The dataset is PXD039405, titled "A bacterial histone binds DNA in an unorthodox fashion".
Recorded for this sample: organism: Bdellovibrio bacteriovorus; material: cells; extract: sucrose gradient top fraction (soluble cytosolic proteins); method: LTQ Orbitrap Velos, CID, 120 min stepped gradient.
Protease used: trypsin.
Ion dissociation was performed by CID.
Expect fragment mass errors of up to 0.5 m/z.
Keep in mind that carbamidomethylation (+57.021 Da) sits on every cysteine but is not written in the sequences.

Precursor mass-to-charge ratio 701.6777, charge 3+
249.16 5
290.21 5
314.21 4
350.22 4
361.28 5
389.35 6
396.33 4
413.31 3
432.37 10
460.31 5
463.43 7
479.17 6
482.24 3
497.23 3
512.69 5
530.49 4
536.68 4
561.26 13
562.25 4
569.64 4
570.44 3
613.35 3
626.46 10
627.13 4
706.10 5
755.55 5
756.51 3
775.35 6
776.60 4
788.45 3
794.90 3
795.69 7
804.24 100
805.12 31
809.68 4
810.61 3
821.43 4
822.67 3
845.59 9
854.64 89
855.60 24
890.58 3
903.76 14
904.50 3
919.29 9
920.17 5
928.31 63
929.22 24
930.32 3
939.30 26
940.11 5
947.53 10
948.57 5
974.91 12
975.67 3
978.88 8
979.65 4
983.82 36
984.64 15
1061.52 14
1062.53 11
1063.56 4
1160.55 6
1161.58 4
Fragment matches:
- 249.16: b2
- 396.33: b3
- 432.37: y4
- 497.23: b4
- 561.26: y5
- 562.25: y5 M+1
- 706.10: y13++
- 755.55: y14++
- 775.35: y7
- 788.45: b7-H2O
- 804.24: y15++
- 845.59: y16-H2O++
- 854.64: y16++
- 890.58: y8
- 919.29: y17-H2O++ or y17-NH3++
- 928.31: y17++
- 947.53: y9
- 948.57: y9 M+1
- 1061.52: y10
- 1062.53: y10 M+1
- 1160.55: y11
- 1161.58: y11 M+1
Shortlist:
1. M(ox)TFTPVLHVNGDDVESAVR	99%
Molecular formula: C90H143N25O31S
Precursor mass error: +0.5 ppm
Share of listed intensity explained: 53%
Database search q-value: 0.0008
Neutral mass: 2102.011 Da
Order taken from the database: M1-T2, L7-H8, D13-V14, S16-R19